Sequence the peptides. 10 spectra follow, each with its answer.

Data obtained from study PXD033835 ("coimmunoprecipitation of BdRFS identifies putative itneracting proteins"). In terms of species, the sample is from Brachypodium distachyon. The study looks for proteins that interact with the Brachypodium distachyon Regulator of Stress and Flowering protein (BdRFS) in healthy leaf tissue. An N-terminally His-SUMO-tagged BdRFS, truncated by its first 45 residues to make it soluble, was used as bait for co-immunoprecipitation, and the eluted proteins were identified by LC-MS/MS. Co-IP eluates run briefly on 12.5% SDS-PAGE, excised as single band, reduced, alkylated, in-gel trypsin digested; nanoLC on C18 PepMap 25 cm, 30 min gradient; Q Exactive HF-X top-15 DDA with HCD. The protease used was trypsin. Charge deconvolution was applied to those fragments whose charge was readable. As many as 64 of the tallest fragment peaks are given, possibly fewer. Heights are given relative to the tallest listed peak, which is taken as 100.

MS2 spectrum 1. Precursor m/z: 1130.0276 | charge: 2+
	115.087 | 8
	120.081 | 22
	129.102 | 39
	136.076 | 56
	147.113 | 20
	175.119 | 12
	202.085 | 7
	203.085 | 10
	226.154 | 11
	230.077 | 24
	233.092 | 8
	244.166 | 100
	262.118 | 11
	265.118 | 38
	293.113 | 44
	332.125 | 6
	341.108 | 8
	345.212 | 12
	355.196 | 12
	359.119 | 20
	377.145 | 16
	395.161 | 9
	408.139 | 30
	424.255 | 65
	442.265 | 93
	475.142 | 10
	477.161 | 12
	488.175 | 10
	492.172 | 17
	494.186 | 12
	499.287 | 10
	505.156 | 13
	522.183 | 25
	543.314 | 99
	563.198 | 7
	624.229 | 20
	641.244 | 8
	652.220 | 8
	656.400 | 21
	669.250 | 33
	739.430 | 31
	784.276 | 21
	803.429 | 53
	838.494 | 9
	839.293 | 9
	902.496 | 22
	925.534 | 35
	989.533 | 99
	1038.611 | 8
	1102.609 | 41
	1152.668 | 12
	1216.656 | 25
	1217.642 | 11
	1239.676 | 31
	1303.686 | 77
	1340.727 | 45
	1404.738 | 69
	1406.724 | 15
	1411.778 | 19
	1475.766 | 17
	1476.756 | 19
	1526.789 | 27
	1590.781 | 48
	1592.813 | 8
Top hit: YEDNFDATSNLSVM[Oxidation]ITPTPK
Match probability: 99%
Error: -0.3 ppm; Protein match: 23 kDa subunit of oxygen evolving system of photosystem II (LOC100827919, I1H3Y8); Stretches of unproven order: Y1-E2
Fragment assignments:
immonium F	120.081
y1-H2O	129.102
immonium Y	136.076
y1	147.113
y2-H2O	226.154
internal-DN	230.077
y2	244.166
internal-NF	262.118
a2	265.118
b2	293.113
internal-EDN-H2O	341.108
y3	345.212
internal-EDN	359.119
internal-DNF	377.145
b3	408.139
y4-H2O	424.255
y4	442.265
internal-DNFD	492.172
a4	494.186
b4-NH3	505.156
b4	522.183
y5	543.314
b5-NH3	652.220
y6	656.400
b5	669.250
y7-CH4SO	739.430
b6	784.276
y7	803.429
y8	902.496
y9-CH4SO	925.534
y9	989.533
y10-CH4SO	1038.611
y10	1102.609
y11	1216.656
y12	1303.686
y13	1404.738
y14-CH4SO	1411.778
y14	1475.766
y15	1590.781

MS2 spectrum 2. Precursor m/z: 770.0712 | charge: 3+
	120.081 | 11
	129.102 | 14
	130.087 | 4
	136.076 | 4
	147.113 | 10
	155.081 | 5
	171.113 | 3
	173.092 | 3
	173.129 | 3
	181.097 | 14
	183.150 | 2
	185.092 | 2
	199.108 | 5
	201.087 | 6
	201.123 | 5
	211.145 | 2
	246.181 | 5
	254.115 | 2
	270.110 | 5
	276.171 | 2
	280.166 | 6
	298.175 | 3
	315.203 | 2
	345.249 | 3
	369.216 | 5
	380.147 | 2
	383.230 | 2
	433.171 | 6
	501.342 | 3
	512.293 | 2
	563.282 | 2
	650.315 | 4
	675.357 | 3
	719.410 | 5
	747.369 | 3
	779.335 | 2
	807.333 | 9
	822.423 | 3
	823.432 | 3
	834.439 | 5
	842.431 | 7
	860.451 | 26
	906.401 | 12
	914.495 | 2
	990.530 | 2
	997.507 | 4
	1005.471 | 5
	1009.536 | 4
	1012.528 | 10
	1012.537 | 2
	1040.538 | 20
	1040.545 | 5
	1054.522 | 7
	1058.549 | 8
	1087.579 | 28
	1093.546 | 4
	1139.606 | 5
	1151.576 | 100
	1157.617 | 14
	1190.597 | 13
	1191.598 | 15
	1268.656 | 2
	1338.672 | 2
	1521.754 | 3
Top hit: FKATDSPLPTVPGYDM[Oxidation]AGVVVK
Match probability: 99%
Error: +4.2 ppm; Protein match: Enoyl reductase (ER) domain-containing protein (LOC100825430, I1I6Q9); Stretches of unproven order: F1-K2, A3-D5, P9-T10, M16-A17, G18-V19
Fragment assignments:
immonium F	120.081
y1-H2O	129.102
y1-NH3	130.087
immonium Y	136.076
y1	147.113
internal-PG	155.081
internal-PT-CO	171.113
internal-AT	173.092
y3(2+)	173.129
internal-PT-H2O	181.097
internal-PL-CO	183.150
internal-SP	185.092
internal-PT	199.108
internal-TV	201.123
internal-PL	211.145
y2	246.181
b2	276.171
internal-SPL-H2O	280.166
internal-SPL	298.175
y3	345.249
internal-PGYD	433.171
y5	501.342
b5	563.282
b6	650.315
y7	719.410
b7	747.369
y8	834.439
b8	860.451
y10-CH4SO	990.530
y9	997.507
b10-H2O	1040.538
y10	1054.522
b10	1058.549
y11-CH4SO	1087.579
b11-H2O	1139.606
y11	1151.576
b11	1157.617

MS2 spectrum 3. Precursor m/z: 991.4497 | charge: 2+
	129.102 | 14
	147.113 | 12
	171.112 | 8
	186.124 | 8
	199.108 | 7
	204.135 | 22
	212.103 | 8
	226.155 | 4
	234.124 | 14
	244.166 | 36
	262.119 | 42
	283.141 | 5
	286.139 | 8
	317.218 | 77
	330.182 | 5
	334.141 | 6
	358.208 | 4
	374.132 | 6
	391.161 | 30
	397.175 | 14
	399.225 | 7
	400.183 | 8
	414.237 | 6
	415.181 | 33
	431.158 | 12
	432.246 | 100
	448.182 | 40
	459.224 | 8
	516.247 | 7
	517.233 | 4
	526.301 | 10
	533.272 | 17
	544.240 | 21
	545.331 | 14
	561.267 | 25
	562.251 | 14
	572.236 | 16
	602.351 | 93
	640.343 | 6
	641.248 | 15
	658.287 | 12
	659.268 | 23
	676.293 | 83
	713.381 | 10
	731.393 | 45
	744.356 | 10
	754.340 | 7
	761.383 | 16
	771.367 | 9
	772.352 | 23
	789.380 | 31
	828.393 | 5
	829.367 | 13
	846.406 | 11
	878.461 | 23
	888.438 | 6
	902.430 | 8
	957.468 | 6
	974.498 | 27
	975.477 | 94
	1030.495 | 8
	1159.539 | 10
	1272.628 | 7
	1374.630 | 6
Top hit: TPNSYM[Oxidation]LEQFDNPANPK
Match probability: 90%
Error: -2.0 ppm; Protein match: Cysteine synthase (LOC100839817, I1HC84); Stretches of unproven order: T1-P2, N3-S4, Y5-M6, F10-D11, P13-A14
Fragment assignments:
y1-H2O	129.102
y1	147.113
a2	171.112
b2	199.108
y2-H2O	226.155
y2	244.166
y3	358.208
b4	400.183
y5	526.301
y6	640.343
y8	902.430
y9	1030.495
y10	1159.539
y11	1272.628

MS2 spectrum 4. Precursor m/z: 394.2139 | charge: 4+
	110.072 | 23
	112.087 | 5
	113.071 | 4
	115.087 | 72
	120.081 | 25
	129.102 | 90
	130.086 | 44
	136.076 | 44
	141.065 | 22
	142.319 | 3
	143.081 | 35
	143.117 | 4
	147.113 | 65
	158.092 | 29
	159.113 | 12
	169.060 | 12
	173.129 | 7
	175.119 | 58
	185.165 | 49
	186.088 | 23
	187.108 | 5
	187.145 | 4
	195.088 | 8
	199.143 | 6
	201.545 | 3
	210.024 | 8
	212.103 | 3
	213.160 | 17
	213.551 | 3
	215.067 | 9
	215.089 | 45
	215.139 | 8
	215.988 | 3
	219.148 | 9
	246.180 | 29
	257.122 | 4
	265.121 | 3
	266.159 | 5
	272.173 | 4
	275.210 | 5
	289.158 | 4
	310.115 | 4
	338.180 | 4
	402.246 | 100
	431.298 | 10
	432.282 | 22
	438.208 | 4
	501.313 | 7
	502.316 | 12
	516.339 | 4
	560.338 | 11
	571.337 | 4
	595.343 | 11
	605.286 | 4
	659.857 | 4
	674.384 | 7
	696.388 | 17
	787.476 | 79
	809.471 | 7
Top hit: AANADGHKITYSVVK
Match probability: 99%
Error: +0.3 ppm; Protein match: V-type proton ATPase catalytic subunit A (LOC100842214, I1GVU2); Stretches of unproven order: A4-K8
Fragment assignments:
immonium H	110.072
a2	115.087
y1-H2O	129.102
y1-NH3	130.086
immonium Y	136.076
b2	143.081
y1	147.113
y3(2+)	173.129
y2	246.180
b3	257.122
internal-DGH	310.115
y4	432.282
internal-DGHK	438.208
y5	595.343
y6	696.388
y7	809.471

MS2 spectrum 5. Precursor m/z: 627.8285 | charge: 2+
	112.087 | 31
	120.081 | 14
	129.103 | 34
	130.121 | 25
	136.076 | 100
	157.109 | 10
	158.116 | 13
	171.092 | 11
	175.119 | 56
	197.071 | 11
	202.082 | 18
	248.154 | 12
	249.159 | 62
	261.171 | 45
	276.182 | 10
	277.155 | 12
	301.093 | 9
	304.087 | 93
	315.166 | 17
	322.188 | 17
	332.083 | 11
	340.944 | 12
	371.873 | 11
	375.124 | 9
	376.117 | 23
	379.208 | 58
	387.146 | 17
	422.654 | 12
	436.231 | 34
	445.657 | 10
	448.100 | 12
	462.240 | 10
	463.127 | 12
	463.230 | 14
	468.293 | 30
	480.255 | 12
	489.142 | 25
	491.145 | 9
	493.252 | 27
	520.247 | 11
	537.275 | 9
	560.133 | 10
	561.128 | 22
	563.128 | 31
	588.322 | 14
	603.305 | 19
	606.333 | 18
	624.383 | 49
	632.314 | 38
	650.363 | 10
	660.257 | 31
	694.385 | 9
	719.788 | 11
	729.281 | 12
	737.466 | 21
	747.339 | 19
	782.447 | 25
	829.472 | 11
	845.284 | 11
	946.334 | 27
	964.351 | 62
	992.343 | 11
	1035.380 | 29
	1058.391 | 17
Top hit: AADEMIGVPVPR
Match probability: 90%
Error: -1.1 ppm; Protein match: Protein TIME FOR COFFEE (LOC100825357, I1GT87); Stretches of unproven order: A1-M5, G7-V8, P9-P11
Fragment assignments:
immonium R-NH3	112.087
y1-H2O	157.109
y1	175.119
y4	468.293
y6	624.383
y7	737.466

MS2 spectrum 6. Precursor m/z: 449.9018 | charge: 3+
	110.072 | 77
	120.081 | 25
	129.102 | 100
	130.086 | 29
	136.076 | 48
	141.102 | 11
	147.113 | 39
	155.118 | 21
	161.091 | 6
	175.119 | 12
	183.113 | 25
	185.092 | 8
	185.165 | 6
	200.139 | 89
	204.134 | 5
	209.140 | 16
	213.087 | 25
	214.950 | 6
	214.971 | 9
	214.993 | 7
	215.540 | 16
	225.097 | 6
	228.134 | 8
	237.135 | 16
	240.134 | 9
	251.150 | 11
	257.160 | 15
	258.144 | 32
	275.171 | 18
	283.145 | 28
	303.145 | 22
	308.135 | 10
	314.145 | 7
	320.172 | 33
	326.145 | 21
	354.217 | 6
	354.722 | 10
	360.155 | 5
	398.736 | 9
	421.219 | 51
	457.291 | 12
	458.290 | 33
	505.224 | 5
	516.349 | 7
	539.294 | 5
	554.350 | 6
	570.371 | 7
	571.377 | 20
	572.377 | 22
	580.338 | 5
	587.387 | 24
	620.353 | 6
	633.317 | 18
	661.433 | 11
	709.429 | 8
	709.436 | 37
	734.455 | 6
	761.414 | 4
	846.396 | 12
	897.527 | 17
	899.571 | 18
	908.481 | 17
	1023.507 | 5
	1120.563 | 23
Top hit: NLPDFKKDDQK
Match probability: 99%
Error: +0.4 ppm; Stretches of unproven order: N1-L2
Fragment assignments:
immonium F	120.081
y1-H2O	129.102
y1-NH3	130.086
y1	147.113
a2	200.139
b2	228.134
y2-H2O	257.160
y2-NH3	258.144
y2	275.171
internal-PDF	360.155
y4	505.224
y5	633.317
y6	761.414
y7	908.481
y8	1023.507
y9	1120.563

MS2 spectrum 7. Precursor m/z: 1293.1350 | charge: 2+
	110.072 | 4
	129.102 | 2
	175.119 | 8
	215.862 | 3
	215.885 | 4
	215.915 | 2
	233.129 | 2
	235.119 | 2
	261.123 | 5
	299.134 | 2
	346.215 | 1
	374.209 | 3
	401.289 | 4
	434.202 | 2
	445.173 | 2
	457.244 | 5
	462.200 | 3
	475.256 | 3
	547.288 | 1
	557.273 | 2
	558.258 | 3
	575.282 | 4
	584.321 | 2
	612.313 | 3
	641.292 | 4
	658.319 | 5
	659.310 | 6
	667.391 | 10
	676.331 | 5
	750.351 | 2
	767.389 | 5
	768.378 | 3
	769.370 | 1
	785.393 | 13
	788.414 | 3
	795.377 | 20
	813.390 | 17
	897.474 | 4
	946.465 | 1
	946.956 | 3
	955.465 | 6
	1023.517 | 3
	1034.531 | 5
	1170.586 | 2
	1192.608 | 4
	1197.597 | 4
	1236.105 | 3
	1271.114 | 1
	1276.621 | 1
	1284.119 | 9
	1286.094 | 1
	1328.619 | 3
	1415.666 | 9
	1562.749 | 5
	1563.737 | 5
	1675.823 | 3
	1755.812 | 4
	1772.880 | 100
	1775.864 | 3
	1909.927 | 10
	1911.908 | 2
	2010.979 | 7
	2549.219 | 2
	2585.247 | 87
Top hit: NSPYLTHPIFSMYHTEHELLR
Match probability: 99%
Error: +0.8 ppm; Protein match: Glycine cleavage system P protein (LOC100845191, I1HQW3); Stretches of unproven order: T15-E16, H17-E18
Fragment assignments:
immonium H	110.072
y1	175.119
internal-PY-CO	233.129
internal-HP	235.119
internal-PY	261.123
b3	299.134
internal-PYL	374.209
y3	401.289
a4	434.202
b4-NH3	445.173
b4	462.200
internal-PYLT	475.256
a5	547.288
b5-H2O	557.273
b5-NH3	558.258
b5	575.282
internal-PYLTH	612.313
b6-H2O	658.319
b6-NH3	659.310
y5	667.391
b6	676.331
a7	785.393
b7-H2O	795.377
b7	813.390
y7	897.474
y15-H2O(2+)	946.465
y15-NH3(2+)	946.956
y15(2+)	955.465
b9	1023.517
y8	1034.531
b10	1170.586
y19(2+)	1192.608
y9	1197.597
y20(2+)	1236.105
prec-H2O(2+)	1284.119
y10	1328.619
y11	1415.666
y12	1562.749
y13	1675.823
y14	1772.880
y15	1909.927
y16	2010.979
prec	2585.247

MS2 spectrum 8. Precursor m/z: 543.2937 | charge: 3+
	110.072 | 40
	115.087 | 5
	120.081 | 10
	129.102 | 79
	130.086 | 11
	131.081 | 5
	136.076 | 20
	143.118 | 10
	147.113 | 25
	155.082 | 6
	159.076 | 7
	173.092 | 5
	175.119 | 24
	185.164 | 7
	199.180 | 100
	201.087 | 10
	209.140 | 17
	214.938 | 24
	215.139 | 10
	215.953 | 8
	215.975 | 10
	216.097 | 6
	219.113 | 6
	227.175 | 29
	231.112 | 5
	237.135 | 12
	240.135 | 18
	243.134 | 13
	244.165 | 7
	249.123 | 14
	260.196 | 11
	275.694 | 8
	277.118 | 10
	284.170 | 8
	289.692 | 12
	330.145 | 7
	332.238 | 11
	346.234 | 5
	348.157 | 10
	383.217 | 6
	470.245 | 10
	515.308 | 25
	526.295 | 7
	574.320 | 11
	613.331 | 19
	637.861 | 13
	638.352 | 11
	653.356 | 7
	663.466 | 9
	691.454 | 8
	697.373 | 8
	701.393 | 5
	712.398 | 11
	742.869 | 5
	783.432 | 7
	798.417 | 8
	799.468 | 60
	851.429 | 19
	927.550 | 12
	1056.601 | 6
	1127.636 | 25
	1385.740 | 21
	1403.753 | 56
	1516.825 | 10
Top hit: ASKQEITSAVSELHK
Match probability: 90%
Error: +1.0 ppm; Protein match: asparagine--tRNA ligase (LOC100827886, I1HLV4); Stretches of unproven order: A1-S2, K3-S8, E12-L13
Fragment assignments:
immonium H	110.072
y1-H2O	129.102
y1-NH3	130.086
a2	131.081
y1	147.113
b2	159.076
y2	284.170
y7-H2O(2+)	383.217
y4	526.295
y5	613.331
y6	712.398
y7	783.432

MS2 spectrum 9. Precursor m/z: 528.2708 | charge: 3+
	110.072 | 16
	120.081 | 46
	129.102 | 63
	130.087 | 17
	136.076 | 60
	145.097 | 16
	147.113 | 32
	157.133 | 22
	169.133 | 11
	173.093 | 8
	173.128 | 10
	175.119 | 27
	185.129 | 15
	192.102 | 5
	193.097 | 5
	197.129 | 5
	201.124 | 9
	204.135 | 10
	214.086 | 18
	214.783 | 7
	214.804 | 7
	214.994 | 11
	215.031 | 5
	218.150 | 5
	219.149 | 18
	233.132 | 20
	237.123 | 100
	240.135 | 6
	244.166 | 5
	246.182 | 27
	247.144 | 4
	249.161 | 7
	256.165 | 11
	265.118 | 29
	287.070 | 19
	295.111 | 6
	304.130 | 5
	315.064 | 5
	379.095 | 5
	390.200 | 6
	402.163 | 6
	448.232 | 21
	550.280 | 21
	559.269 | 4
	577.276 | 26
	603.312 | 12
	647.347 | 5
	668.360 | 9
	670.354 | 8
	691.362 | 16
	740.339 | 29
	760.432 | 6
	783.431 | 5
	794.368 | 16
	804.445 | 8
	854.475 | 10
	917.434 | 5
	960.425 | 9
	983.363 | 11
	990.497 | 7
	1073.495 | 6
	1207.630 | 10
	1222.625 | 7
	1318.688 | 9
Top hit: TYISGEQISKDDVK
Match probability: 90%
Error: +1.2 ppm; Protein match: Translation elongation factor EF1B beta/delta subunit guanine nucleotide exchange domain-containing protein (LOC100821681, I1GRG5); Stretches of unproven order: T1-Y2, I3-Q7, S9-D12
Fragment assignments:
y1-H2O	129.102
y1-NH3	130.087
immonium Y	136.076
y1	147.113
a2	237.123
y2	246.182
b2	265.118
internal-SGEQ	402.163
y6	691.362
y7	804.445
y12	1318.688

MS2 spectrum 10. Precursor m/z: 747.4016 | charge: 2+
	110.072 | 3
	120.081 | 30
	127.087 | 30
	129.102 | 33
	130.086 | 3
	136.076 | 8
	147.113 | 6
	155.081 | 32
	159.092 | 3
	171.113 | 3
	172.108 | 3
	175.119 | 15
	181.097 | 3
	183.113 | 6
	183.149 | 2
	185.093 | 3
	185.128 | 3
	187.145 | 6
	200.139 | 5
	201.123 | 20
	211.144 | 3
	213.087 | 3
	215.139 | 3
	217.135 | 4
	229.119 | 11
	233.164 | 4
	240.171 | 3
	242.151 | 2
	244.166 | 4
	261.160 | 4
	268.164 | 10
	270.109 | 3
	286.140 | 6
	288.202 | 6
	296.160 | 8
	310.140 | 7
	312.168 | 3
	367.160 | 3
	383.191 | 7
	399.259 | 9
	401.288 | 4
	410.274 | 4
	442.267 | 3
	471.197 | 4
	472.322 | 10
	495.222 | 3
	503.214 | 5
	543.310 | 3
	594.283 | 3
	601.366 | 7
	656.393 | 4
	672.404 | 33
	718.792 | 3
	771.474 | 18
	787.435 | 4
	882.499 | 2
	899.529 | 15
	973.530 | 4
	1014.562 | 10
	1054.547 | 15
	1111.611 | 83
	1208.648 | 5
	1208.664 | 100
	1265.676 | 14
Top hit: DLGPPDQVAEALIR
Match probability: 99%
Error: +0.1 ppm; Protein match: PsbP C-terminal domain-containing protein (LOC100840391, A0A0Q3SFS4); Stretches of unproven order: D1-L2
Fragment assignments:
internal-GP-CO	127.087
internal-GP	155.081
internal-LG	171.113
y1	175.119
internal-PD-CO	185.093
internal-AL	185.128
a2	201.123
internal-PD	213.087
b2	229.119
internal-LGP	268.164
b3	286.140
y2	288.202
internal-PPD	310.140
internal-GPPD	367.160
b4	383.191
y3	401.288
y4	472.322
y5	601.366
y6	672.404
y7	771.474
y8-NH3	882.499
y8	899.529
y9	1014.562
y10	1111.611
y11	1208.664
y12	1265.676